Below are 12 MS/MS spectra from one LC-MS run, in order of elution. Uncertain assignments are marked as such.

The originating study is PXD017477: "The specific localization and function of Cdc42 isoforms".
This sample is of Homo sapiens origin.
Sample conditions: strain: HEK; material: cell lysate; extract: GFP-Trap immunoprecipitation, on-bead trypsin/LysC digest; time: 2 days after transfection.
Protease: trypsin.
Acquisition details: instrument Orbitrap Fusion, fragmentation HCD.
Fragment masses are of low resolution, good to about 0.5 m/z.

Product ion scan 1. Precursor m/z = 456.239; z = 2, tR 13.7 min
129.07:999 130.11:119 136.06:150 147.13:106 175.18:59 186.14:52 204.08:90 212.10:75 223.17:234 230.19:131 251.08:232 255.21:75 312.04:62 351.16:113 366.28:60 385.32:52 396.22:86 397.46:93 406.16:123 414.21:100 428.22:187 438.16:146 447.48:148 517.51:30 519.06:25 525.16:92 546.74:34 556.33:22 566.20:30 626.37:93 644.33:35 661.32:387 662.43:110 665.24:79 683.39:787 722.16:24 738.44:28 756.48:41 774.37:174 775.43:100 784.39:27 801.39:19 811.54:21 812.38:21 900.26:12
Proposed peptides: none found

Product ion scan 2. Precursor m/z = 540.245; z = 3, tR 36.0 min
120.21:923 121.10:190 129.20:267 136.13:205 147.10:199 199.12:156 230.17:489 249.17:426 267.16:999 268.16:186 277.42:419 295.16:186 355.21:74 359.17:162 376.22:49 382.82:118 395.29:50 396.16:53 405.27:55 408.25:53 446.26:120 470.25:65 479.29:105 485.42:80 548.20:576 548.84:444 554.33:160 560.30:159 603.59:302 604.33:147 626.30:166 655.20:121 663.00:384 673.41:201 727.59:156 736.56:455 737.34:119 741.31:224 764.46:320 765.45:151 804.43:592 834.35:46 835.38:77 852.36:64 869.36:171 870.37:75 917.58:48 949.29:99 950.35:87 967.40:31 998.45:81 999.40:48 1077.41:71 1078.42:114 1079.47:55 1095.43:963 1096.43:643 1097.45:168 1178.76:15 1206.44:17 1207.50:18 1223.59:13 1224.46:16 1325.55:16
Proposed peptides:
- FFTQPEKDFCNDK (90%)
Peak assignments:
147.10 → y1
376.22 → y3
479.29 → y4
626.30 → y5
741.31 → y6
869.36 → y7
998.45 → y8
1095.43 → y9
548.20 → y9 2+
1223.59 → y10
663.00 → y11 2+
736.56 → y12 2+
295.16 → b2
396.16 → b3
129.20 → y1-H2O
359.17 → y3-NH3
852.36 → y7-NH3
1077.41 → y9-H2O
1078.42 → y9-NH3
604.33 → b5-NH3
267.16 → a2
120.21 → F immonium
870.37 → y7 isotope
999.40 → y8 isotope
1079.47 → y9-NH3 isotope
1096.43 → y9 isotope

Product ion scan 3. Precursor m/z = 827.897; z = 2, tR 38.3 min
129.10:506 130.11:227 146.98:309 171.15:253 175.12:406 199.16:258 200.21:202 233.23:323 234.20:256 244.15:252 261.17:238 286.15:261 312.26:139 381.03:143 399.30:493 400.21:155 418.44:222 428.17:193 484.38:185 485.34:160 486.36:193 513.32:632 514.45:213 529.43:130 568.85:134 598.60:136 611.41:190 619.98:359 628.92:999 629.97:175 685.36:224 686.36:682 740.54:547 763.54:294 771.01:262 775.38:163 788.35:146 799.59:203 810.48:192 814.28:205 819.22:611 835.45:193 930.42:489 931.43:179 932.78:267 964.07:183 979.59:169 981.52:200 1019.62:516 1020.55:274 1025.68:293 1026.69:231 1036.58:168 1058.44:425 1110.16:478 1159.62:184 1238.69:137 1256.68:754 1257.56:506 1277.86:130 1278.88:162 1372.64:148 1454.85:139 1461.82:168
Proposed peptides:
- LGLDPTQEDCVATHR (90%)
Peak assignments:
175.12 → y1
312.26 → y2
484.38 → y4
686.36 → y6
930.42 → y8
1058.44 → y9
1159.62 → y10
1256.68 → y11
628.92 → y11 2+
171.15 → b2
399.30 → b4
619.98 → y11-H2O 2+
819.22 → precursor-H2O 2+
400.21 → b4 isotope
931.43 → y8 isotope
1257.56 → y11 isotope

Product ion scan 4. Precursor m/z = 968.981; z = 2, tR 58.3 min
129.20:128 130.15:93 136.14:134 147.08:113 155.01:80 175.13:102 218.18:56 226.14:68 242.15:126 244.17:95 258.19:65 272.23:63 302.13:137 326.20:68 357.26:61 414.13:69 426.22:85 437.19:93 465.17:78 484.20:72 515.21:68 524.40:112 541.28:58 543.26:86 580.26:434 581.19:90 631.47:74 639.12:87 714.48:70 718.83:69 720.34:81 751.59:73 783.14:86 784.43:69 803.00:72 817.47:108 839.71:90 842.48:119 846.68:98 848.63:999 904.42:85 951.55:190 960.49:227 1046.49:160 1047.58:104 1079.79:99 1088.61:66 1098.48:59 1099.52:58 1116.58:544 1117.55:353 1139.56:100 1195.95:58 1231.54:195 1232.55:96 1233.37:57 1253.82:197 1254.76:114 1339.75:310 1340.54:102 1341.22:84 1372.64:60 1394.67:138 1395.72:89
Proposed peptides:
- AGLPGFYDPCVGEEKNLK (90%)
Peak assignments:
147.08 → y1
631.47 → y5
817.47 → y7
1116.58 → y10
1231.54 → y11
1394.67 → y12
848.63 → y15 2+
242.15 → b3
543.26 → b6
357.26 → y3-NH3
1098.48 → y10-H2O
515.21 → a6
129.20 → b2 or y1-H2O
136.14 → Y immonium
1117.55 → y10 isotope
1232.55 → y11 isotope
1395.72 → y12 isotope

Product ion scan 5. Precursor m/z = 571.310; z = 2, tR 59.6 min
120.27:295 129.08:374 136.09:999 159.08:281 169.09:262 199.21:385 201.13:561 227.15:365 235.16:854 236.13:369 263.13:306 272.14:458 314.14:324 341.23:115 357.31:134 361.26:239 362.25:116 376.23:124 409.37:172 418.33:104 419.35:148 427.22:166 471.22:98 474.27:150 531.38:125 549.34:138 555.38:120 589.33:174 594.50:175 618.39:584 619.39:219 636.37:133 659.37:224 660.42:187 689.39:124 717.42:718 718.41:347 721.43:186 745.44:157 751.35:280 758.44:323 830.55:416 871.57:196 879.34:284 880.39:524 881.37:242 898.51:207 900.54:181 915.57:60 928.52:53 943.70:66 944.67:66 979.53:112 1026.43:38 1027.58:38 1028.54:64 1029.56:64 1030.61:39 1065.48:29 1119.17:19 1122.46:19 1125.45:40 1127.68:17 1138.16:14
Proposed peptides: not identified

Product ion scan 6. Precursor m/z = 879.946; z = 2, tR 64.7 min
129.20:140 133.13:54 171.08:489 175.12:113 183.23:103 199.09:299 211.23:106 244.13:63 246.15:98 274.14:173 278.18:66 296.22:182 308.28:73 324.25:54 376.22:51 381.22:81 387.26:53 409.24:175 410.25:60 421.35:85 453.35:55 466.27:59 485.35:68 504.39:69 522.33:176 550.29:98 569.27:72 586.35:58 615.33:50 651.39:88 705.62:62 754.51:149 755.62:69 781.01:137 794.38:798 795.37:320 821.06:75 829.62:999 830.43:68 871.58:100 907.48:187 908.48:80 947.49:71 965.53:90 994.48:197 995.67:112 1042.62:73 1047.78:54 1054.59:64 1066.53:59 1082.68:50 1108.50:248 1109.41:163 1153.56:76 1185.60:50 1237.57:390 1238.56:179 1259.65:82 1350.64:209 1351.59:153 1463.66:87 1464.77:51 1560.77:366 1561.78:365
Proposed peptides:
- TPPLLENSLPQCYQR (90%)
Peak assignments:
175.12 → y1
466.27 → y3
569.27 → y4
794.38 → y6
907.48 → y7
994.48 → y8
1108.50 → y9
1237.57 → y10
1350.64 → y11
1463.66 → y12
1560.77 → y13
781.01 → y13 2+
829.62 → y14 2+
199.09 → b2
296.22 → b3
409.24 → b4
522.33 → b5
651.39 → b6
965.53 → b9
278.18 → b3-H2O
504.39 → b5-H2O
947.49 → b9-H2O
171.08 → a2
381.22 → a4
410.25 → b4 isotope
795.37 → y6 isotope
908.48 → y7 isotope
995.67 → y8 isotope
1109.41 → y9 isotope
1238.56 → y10 isotope
1351.59 → y11 isotope
1464.77 → y12 isotope
1561.78 → y13 isotope

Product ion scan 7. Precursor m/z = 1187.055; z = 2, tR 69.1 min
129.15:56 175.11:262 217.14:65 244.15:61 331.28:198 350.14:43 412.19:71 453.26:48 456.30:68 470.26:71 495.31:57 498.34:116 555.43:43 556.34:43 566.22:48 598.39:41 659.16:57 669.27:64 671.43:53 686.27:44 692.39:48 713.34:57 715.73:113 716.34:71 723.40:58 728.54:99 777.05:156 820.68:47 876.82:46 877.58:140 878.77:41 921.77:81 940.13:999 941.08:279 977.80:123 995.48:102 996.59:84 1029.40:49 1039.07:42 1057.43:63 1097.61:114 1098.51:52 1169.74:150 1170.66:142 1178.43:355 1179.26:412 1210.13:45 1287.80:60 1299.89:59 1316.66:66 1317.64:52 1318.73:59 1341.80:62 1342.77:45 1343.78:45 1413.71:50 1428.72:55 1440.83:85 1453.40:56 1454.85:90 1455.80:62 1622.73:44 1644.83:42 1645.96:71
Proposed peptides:
- LCYDAFTENMAGENQLLERR (90%)
Peak assignments:
175.11 → y1
331.28 → y2
686.27 → y5
715.73 → y12 2+
940.13 → y16 2+
217.14 → b2
495.31 → b4
566.22 → b5
713.34 → b6
555.43 → y4-H2O
556.34 → y4-NH3
669.27 → y5-NH3
1097.61 → y9-NH3
1413.71 → y12-NH3
1428.72 → b13-NH3
1029.40 → a9
1178.43 → precursor-H2O 2+
1098.51 → y9-NH3 isotope

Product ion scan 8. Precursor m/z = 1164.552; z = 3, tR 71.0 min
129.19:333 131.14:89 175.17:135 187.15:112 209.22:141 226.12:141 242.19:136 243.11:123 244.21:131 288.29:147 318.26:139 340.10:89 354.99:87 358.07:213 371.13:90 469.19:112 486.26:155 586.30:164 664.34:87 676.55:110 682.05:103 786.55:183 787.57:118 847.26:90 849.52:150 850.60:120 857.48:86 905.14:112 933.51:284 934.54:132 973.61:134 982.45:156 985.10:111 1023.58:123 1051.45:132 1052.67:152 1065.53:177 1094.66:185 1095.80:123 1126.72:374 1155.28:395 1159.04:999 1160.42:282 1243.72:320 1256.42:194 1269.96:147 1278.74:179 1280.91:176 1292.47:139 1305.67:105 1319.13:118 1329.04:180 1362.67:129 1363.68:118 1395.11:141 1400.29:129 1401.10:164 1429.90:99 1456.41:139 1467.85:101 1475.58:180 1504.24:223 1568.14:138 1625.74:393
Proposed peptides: no confident match

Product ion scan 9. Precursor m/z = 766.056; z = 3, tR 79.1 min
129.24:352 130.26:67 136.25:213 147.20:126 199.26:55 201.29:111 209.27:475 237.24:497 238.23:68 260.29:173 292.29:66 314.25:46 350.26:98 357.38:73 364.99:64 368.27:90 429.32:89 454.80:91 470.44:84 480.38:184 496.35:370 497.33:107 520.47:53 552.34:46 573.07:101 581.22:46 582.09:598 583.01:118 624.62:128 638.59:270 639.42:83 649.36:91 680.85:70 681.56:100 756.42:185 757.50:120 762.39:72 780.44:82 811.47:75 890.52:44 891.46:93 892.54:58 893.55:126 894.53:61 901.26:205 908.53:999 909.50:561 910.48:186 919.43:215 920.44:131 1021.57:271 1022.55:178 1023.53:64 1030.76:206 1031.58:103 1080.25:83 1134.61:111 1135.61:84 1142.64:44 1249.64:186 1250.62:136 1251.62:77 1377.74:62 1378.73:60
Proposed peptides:
- HVMQPYYKDILPCLDGYLK (90%)
Peak assignments:
147.20 → y1
260.29 → y2
480.38 → y4
811.47 → y7
908.53 → y8
454.80 → y8 2+
1021.57 → y9
1134.61 → y10
1249.64 → y11
1377.74 → y12
901.26 → y15 2+
1030.76 → y17 2+
1080.25 → y18 2+
237.24 → b2
368.27 → b3
496.35 → b4
756.42 → b6
919.43 → b7
582.09 → b9 2+
638.59 → b10 2+
129.24 → y1-H2O
890.52 → y8-H2O
350.26 → b3-H2O
573.07 → b9-H2O 2+
209.27 → a2
891.46 → y8-NH3 or a7
136.25 → Y immonium
497.33 → b4 isotope
909.50 → y8 isotope
920.44 → b7 isotope
1022.55 → y9 isotope
1135.61 → y10 isotope
1250.62 → y11 isotope
1378.73 → y12 isotope

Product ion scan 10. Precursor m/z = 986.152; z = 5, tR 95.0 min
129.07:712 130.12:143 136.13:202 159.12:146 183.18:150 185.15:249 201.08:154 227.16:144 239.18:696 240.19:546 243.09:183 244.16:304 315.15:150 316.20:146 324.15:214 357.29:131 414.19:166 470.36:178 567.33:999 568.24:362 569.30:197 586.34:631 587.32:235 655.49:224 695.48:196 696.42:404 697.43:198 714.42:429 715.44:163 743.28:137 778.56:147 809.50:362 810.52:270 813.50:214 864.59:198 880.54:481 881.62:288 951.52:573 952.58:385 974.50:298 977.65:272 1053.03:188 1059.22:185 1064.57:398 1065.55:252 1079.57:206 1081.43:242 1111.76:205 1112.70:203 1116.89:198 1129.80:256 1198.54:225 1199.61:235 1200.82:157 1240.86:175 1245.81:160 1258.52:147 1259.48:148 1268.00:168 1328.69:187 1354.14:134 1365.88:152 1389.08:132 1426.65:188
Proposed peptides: unknown

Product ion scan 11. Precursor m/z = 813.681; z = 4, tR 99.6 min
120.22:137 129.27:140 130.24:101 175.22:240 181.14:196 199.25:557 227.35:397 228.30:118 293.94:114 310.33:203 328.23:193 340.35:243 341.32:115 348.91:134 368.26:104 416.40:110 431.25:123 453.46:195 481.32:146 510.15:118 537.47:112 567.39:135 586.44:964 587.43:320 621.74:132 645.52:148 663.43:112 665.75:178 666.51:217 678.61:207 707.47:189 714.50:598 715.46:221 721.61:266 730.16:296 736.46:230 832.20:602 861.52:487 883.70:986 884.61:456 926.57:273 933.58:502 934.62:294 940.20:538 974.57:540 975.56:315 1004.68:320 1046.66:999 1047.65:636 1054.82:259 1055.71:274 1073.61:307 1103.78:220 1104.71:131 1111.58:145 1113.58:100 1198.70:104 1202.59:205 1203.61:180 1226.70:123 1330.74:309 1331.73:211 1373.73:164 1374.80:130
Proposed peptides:
- LLILIHDDLPTELCGFQGAEVLSENDLKR (90%)
Peak assignments:
175.22 → y1
416.40 → y3
645.52 → y5
861.52 → y7
431.25 → y7 2+
974.57 → y8
1073.61 → y9
537.47 → y9 2+
1202.59 → y10
1330.74 → y12
832.20 → y15 2+
883.70 → y16 2+
940.20 → y17 2+
1004.68 → y18 2+
1103.78 → y20 2+
340.35 → b3
453.46 → b4
933.58 → b8
1046.66 → b9
1373.73 → b12
1226.70 → b11-H2O
199.25 → a2
227.35 → b2 or b4 2+
730.16 → y13 2+ or y20-H2O 3+
120.22 → F immonium
934.62 → b8 isotope
975.56 → y8 isotope
1047.65 → b9 isotope
1203.61 → y10 isotope
1331.73 → y12 isotope
1374.80 → b12 isotope

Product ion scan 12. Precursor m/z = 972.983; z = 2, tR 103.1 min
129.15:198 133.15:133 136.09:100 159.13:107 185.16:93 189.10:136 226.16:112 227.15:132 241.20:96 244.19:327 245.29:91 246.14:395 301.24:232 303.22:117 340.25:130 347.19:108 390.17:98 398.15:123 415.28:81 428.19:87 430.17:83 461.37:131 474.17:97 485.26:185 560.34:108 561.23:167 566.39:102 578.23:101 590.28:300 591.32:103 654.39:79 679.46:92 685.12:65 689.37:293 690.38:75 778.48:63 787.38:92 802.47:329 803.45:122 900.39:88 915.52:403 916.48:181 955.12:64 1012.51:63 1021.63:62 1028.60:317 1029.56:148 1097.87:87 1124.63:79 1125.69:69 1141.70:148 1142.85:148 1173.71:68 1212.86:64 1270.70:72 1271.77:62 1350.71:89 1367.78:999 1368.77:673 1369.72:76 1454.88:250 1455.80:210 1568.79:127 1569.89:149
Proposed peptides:
- GMGMNSPELLLLVENCPK (90%)
Peak assignments:
244.19 → y2
347.19 → y3
461.37 → y4
590.28 → y5
689.37 → y6
802.47 → y7
915.52 → y8
1028.60 → y9
1141.70 → y10
1270.70 → y11
1367.78 → y12
1454.88 → y13
1568.79 → y14
189.10 → b2
246.14 → b3
578.23 → b6
129.15 → y1-H2O
226.16 → y2-H2O
227.15 → y2-NH3
1124.63 → y10-NH3
1350.71 → y12-NH3
474.17 → b5-NH3
560.34 → b6-H2O
561.23 → b6-NH3
787.38 → b8-NH3
900.39 → b9-NH3
1012.51 → b10-H2O
591.32 → y5 isotope
690.38 → y6 isotope
803.45 → y7 isotope
916.48 → y8 isotope
1029.56 → y9 isotope
1271.77 → y11 isotope
1368.77 → y12 isotope
1455.80 → y13 isotope
1569.89 → y14 isotope